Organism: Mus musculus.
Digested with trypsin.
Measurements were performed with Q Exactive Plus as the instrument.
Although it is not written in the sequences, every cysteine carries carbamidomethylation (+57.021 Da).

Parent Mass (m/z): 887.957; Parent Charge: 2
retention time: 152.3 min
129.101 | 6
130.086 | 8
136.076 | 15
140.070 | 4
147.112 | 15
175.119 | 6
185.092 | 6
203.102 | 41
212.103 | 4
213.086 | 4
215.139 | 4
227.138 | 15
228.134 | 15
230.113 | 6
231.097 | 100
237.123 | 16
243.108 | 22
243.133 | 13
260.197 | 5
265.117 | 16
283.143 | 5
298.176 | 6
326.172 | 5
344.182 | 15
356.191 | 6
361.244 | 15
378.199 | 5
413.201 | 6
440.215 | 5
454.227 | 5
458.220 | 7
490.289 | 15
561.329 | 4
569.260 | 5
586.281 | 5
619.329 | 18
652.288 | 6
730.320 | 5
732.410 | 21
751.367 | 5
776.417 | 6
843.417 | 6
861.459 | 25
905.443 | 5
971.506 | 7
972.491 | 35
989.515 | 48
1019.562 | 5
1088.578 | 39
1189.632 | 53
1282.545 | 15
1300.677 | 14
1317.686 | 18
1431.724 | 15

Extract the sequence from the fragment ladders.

Precursor record: m/z 887.957 | charge 2+ | neutral mass 1773.899 Da.

y series, C-terminal residue first, counted from water plus a proton (19.018):
y1 147.112: +128.094 = K
y2 260.197: +113.085 = L/I
y3 361.244: +101.047 = T
y4 490.289: +129.045 = E
y5 619.329: +129.040 = E
y6 732.410: +113.081 = L/I
y7 861.459: +129.049 = E
y8 989.515: +128.056 = Q
y9 1088.578: +99.063 = V
y10 1189.632: +101.054 = T
y11 1317.686: +128.054 = Q
y12 1431.724: +114.038 = N
Last y ion to MH+: 343.18 = a stretch of undetermined residues

b series, N-terminal residue first, counted from a proton (1.007):
b2 231.097: +230.090 = a gap that fits E + T, or M + V (order open)
b3 344.182: +113.085 = L/I
b4 458.220: +114.038 = N
b5 586.281: +128.061 = Q

Partial sequence: [230.090]LNQTVQELEETLK. Mass does not tell L from I, so L stands for either.

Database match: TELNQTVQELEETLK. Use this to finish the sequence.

Gap 230.090 -> TE (230.090)
Calculated mass 1773.900 Da; observed 1773.899 Da.

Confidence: 99%
Peak assignments: 129.101: y1-H2O+, 130.086: y1-NH3+, 147.112: y1+, 203.102: a2+, 212.103: internal-QT-H2O, 213.086: b2-H2O+, 215.139: internal-TL, 228.134: internal-LN, 230.113: internal-QT, 231.097: b2+, 243.108: internal-NQ, 243.133: internal-EL, 260.197: y2+, 326.172: b3-H2O+, 344.182: b3+, 356.191: internal-LNQ, 361.244: y3+, 440.215: b4-H2O+, 458.220: b4+, 490.289: y4+, 569.260: b5-NH3+, 586.281: b5+, 619.329: y5+, 732.410: y6+, 861.459: y7+, 971.506: y8-H2O+, 972.491: y8-NH3+, 989.515: y8+, 1088.578: y9+, 1189.632: y10+, 1300.677: y11-NH3+, 1317.686: y11+, 1431.724: y12+